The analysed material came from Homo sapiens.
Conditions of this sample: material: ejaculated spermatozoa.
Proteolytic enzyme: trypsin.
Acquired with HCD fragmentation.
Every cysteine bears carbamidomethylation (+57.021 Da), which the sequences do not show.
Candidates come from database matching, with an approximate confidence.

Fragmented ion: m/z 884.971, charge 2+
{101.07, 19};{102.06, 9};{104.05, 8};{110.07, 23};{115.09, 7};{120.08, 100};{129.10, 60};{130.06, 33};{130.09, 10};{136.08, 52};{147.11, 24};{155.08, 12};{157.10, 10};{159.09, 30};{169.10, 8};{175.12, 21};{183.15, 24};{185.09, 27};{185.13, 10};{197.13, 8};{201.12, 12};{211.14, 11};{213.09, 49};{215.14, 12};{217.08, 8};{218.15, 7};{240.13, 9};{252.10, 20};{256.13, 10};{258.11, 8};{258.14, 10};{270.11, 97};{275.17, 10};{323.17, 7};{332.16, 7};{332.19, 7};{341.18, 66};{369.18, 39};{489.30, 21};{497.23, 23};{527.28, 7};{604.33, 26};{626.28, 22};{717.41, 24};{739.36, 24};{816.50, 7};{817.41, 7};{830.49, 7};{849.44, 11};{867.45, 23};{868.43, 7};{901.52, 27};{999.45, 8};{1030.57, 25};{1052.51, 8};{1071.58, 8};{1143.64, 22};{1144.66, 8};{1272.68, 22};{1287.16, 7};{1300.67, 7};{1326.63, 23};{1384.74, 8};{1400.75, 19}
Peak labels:
- y1, 147.11
- y2, 275.17
- y4, 489.30
- y5, 604.33
- y6, 717.41
- y7, 830.49
- y8, 901.52
- y9, 1030.57
- y12, 1400.75
- b2, 213.09
- b3, 270.11
- b4, 369.18
- b5, 497.23
- b6, 626.28
- b7, 739.36
- b10, 1052.51
- y1-H2O, 129.10
- y1-NH3, 130.09
- y2-NH3, 258.14
- b3-H2O, 252.10
- a2, 185.09
- a4, 341.18
- internal PG, 155.08
- internal GV, 157.10
- internal AL, 185.13
- internal TI-H2O, 197.13
- internal TI, 215.14
- internal DT, 217.08
- internal QE, 258.11
- Q immonium, 101.07
- E immonium, 102.06
Best match: DPGVQELEALIDTIQK
How sure: very high
Mods: none
Elemental formula: C77H129N19O28
Matched intensity: 57%
Bonds covered: 13 of 15
Neutral mass: 1767.927 Da
Order taken from the database: D1-P2, T13-I14